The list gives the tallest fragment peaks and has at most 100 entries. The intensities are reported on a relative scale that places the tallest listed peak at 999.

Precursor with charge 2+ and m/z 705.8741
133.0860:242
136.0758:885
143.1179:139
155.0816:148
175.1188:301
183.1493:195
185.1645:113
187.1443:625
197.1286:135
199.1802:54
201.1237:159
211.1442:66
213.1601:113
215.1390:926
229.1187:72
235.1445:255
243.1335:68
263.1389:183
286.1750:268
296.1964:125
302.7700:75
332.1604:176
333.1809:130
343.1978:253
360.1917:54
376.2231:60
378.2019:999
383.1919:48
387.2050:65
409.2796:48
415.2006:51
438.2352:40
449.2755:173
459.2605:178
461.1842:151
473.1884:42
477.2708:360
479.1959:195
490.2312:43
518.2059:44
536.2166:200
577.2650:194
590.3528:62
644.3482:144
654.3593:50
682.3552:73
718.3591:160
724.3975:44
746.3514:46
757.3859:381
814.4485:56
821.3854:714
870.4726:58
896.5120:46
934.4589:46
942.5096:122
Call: TLYVIPFSM[Oxidation]GPLG - 99%
Chemical formula: C67H103N13O18S
Calculated mass: 1409.7265 Da
Cleavages seen: 8 of 12
Precursor neutral mass: 1409.734 Da
Order taken from the database: T1-L2, P6-F7, P11-G13
Fragment assignments: 286.1750 -> y3 +PLG | 343.1978 -> y4 +G | 490.2312 -> y5 +M[Oxidation] | 577.2650 -> y6 +S | 821.3854 -> y8 +PF | 215.1390 -> b2 +TL | 378.2019 -> b3 +Y | 477.2708 -> b4 +V | 590.3528 -> b5 +I | 757.3859 -> y8-CH4SO | 870.4726 -> y9-CH4SO | 197.1286 -> b2-H2O | 360.1917 -> b3-H2O | 459.2605 -> b4-H2O | 187.1443 -> a2 | 449.2755 -> a4 | 155.0816 -> int GP | 183.1493 -> int IP-CO | 185.1645 -> int VI-CO | 211.1442 -> int IP | 213.1601 -> int VI | 235.1445 -> int YV-CO | 263.1389 -> int YV | 332.1604 -> int PFS | 376.2231 -> int LYV | 415.2006 -> int M[Oxidation]GPL | 479.1959 -> int PFSM[Oxidation] | 536.2166 -> int PFSM[Oxidation]G | 136.0758 -> imm(Y)

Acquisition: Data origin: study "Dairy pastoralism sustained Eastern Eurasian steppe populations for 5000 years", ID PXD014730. Dental calculus demineralized, proteins extracted with a modified SP3 protocol, digested and analysed by LC-MS/MS on a Thermo Q Exactive. The sample: organism: Homo sapiens (ancient); material: dental calculus; extract: demineralized, SP3 protein extraction. The digest was prepared with trypsin. Acquisition instrument: Q Exactive.